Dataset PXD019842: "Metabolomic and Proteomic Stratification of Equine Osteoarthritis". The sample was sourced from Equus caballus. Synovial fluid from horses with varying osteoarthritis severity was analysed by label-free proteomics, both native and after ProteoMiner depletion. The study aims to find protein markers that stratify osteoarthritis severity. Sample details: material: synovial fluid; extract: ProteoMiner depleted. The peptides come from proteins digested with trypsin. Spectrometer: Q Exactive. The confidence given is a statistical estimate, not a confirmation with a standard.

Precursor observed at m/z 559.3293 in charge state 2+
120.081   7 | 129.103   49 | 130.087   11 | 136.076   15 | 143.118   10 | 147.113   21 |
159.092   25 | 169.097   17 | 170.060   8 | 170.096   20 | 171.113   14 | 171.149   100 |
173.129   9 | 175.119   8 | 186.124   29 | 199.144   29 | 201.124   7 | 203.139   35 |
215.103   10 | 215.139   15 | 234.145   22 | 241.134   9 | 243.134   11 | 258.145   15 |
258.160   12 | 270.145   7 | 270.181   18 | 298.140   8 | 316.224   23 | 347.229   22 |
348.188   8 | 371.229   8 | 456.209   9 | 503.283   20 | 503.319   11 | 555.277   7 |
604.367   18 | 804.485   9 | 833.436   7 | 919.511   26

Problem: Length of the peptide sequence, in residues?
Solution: Length: 11 residues.

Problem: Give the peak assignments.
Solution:
y(1)-H2O	129.103
y(1)-NH3	130.087
y(1)	147.113
a(2)	171.149
b(2)	199.144
y(2)	234.145
internal TGV	258.145
internal GVL	270.181
y(3)	347.229
internal LTGV	371.229
y(5)	503.319
y(6)	604.367
y(8)	804.485
y(9)	919.511

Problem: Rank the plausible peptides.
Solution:
- VVDSLTGVLSK (prob. 0.99)

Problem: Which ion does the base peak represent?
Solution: The signal at m/z 171.149 corresponds to a(2), namely the first 2 residues (VV), charge 1+, minus CO.